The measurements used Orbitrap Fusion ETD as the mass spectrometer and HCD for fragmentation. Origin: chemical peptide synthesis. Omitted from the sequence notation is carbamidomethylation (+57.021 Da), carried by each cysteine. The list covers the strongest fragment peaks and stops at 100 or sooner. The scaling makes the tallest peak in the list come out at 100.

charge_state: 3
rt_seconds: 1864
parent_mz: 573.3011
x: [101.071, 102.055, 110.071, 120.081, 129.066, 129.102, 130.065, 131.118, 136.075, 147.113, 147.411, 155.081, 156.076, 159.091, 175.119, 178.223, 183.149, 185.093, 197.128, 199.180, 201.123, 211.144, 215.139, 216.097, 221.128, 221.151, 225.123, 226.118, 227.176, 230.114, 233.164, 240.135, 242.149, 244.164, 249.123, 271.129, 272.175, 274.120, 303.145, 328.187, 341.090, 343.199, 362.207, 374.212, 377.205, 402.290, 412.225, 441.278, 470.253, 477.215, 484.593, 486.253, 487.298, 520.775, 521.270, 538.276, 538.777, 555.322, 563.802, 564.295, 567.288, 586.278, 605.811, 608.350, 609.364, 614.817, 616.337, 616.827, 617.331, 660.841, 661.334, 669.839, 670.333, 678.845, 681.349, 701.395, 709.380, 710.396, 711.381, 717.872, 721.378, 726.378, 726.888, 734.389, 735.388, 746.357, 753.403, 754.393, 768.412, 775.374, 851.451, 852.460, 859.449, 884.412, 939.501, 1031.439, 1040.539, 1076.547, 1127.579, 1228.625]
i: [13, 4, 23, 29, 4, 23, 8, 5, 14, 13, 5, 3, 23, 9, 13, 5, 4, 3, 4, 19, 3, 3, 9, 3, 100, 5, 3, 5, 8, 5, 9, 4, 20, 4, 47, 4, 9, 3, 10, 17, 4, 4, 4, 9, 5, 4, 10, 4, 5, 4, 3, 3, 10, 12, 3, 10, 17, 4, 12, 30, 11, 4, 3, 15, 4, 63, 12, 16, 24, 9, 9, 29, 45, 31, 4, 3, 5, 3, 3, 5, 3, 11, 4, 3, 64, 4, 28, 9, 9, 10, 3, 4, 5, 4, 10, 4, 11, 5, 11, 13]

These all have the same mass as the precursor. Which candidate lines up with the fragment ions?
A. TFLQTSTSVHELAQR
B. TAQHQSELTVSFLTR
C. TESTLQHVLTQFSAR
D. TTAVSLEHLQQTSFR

A, i.e. TFLQTSTSVHELAQR.

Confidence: confident
Peaks accounted for: y1 175.119; y3 374.212; y4 487.298; y5 616.337; y6 753.403; y6 2+ 377.205; y7 852.460; y8 939.501; y8 2+ 470.253; y9 1040.539; y9 2+ 520.775; y10 1127.579; y10 2+ 564.295; y11 1228.625; y11 2+ 614.817; y12 2+ 678.845; y13 2+ 735.388; b2 249.123; b3 362.207; y11-H2O 2+ 605.811; y12-H2O 2+ 669.839; y12-NH3 2+ 670.333; y13-H2O 2+ 726.378; a2 221.128; precursor 2+ 859.449; internal QT 230.114; internal LQ 242.149; internal LQT 343.199; imm(Q) 101.071; imm(E) 102.055; imm(H) 110.071; imm(F) 120.081; y9 2+ isotope 521.270; y13-H2O 2+ isotope 726.888